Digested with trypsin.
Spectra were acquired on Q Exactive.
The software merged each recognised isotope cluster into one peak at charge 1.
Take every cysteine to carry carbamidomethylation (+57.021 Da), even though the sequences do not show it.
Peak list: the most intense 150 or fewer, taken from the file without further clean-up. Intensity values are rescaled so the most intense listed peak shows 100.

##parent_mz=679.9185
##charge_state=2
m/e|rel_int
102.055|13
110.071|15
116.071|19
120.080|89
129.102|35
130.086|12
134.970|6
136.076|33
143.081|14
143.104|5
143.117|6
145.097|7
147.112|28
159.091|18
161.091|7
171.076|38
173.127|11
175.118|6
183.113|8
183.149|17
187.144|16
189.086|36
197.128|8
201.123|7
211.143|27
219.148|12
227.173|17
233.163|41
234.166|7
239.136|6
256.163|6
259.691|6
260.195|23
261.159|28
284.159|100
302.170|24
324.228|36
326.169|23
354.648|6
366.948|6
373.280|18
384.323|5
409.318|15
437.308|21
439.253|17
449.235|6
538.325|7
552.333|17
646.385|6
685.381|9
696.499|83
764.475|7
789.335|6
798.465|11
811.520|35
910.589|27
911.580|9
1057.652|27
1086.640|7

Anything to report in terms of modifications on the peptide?
No modifications to list.

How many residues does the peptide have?
Its length is 12 residues.

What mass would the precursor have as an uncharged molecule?
Mass (neutral) 1357.822 Da, computed as (m/z − 1.00728) × 2.

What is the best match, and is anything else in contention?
{"STLFVDPLLILK": "near certain"}

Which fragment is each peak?
120.08 imm F; 129.10 y1-H2O; 130.09 y1-NH3; 147.11 y1; 161.09 a2; 171.08 b2-H2O; 183.15 internal PL-CO; 189.09 b2; 211.14 internal PL; 227.17 internal LL; 233.16 internal LF-CO; 234.17 internal LF-CO isotope; 260.20 y2; 261.16 internal LF; 284.16 b3-H2O; 302.17 b3; 324.23 internal PLL; 326.17 internal DPL; 373.28 y3; 437.31 internal PLLI; 439.25 internal DPLL; 449.24 b4; 696.50 y6; 811.52 y7; 910.59 y8; 1057.65 y9

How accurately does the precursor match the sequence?
The deviation from the calculated m/z of 679.9183 is +0.3 ppm.

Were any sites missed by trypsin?
No missed cleavages.

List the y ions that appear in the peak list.
y1, y2, y3, y6, y7, y8 and y9.